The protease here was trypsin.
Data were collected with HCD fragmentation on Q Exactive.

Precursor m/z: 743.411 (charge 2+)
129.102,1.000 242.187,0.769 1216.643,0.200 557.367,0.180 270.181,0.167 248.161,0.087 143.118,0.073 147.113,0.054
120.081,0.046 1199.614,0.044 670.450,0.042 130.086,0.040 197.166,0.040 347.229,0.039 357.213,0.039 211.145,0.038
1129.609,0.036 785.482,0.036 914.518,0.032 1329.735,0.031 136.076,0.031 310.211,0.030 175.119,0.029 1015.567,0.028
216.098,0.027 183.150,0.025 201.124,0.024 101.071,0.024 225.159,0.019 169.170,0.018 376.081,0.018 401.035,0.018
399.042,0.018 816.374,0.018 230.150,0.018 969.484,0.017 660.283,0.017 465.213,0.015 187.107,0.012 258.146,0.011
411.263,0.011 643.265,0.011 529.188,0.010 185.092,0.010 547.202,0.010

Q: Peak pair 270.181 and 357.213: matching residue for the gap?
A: Difference 87.032, in line with serine (S) (residue mass 87.032).

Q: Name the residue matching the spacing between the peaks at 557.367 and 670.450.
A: The gap comes to 113.083. The residue that fits is leucine or isoleucine (L/I), residue mass 113.084.

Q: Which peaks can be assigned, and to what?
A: y1 +K (147.113), y2 +T (248.161), y3 +V (347.229), y5 +PL (557.367), y6 +L (670.450), y7 +D (785.482), y8 +E (914.518), y9 +T (1015.567), y10 +N (1129.609), y11 +S (1216.643), y12 +L (1329.735), b2 +[+57.0215]-VL (270.181), b3 +S (357.213), b7 (816.374), y1-NH3 (130.086), y2-H2O (230.150), y11-NH3 (1199.614), a1 (129.102), a2 (242.187), LP-CO internal (183.150), LS internal (201.124), LP internal (211.145), NT internal (216.098), PLV internal (310.211), PLVT internal (411.263)

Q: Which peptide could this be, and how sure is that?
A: [+57.0215]-VLSNTEDLPLVTK - fairly high, 85%